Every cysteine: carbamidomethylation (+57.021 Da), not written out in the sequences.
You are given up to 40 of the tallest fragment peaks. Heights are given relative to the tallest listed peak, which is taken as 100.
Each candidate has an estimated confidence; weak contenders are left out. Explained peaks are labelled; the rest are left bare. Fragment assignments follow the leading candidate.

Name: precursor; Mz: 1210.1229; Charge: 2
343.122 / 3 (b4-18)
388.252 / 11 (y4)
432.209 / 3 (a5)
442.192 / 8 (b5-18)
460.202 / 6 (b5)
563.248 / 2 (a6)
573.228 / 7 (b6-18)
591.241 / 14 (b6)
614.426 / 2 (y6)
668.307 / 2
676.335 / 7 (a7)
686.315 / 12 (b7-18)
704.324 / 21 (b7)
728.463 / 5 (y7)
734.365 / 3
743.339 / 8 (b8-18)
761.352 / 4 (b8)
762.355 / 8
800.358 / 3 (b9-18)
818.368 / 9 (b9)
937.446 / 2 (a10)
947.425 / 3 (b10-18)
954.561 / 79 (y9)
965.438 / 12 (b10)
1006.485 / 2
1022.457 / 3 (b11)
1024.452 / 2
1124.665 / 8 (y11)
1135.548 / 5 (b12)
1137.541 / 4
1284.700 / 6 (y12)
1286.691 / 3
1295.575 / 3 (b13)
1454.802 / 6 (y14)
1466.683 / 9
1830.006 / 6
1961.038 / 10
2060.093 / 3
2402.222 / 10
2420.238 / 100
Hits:
1) DGSTVMLGGFGLCGIPENLIGALK	confident
Molecular formula: C106H175N27O33S2 | Share of listed intensity explained: 61% | Cleavages seen: 13 of 23 | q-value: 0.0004

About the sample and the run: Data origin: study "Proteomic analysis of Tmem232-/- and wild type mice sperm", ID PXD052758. In terms of species, the sample is from Mus musculus. Recorded for this sample: material: sperm from caudal epididymis; time: 8 weeks old; multiplexed genotypes: Tmem232 knockout and wild type. Digestion of the proteins employed trypsin. MS used: timsTOF Pro. These are deconvoluted peaks, so an ion of higher charge, the precursor included, can appear at its 1+ m/z.